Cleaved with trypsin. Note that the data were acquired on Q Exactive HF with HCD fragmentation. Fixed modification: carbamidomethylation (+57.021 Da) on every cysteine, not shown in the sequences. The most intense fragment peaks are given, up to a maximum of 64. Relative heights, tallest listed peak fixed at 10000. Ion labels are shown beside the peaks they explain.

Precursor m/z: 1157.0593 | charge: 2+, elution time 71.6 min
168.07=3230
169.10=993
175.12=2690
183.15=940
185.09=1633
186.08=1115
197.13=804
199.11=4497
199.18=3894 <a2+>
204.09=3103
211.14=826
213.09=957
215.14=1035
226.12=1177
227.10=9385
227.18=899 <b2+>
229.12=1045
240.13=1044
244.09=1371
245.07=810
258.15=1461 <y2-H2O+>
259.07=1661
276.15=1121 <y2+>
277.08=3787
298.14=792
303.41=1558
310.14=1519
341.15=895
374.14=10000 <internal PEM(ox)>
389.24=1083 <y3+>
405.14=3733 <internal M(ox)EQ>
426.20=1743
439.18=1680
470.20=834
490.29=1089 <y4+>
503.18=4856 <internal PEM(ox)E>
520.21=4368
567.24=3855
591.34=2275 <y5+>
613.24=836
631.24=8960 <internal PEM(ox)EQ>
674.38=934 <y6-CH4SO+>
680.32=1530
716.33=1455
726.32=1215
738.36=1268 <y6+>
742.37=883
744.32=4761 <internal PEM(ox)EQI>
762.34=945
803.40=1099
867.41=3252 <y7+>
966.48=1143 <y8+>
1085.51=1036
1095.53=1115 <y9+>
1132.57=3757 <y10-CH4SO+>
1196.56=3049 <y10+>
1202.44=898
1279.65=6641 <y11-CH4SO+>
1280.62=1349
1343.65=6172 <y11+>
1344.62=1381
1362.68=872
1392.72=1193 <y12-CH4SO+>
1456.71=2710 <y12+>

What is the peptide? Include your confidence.
LIPEM(ox)EQIFTEVEM(ox)TTLEK
Chance of being right: 0.99

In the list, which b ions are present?
b2.